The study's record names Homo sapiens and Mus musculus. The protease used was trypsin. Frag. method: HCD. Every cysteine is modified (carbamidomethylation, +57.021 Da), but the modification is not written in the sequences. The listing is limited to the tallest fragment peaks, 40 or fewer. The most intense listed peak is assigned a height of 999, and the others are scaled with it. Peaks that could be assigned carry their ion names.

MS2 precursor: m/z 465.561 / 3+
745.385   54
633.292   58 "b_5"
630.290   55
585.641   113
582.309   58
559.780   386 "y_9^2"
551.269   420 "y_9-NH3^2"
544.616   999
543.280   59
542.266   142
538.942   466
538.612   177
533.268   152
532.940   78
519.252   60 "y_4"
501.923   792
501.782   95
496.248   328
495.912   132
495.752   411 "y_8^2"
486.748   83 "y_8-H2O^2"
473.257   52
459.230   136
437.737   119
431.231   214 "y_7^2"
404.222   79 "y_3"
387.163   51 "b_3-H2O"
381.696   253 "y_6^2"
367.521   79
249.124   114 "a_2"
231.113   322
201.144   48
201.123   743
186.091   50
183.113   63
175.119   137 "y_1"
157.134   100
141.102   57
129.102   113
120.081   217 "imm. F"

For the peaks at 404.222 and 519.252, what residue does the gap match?
They sit 115.030 apart, and that matches aspartate (D) (residue mass 115.027).

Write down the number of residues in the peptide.
Its length is 11 residues.

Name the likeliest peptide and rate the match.
EFQEVSRDTQR
Posterior probability: 99%

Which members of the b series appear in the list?
b5.

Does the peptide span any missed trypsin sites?
Missed sites: 1, after R7.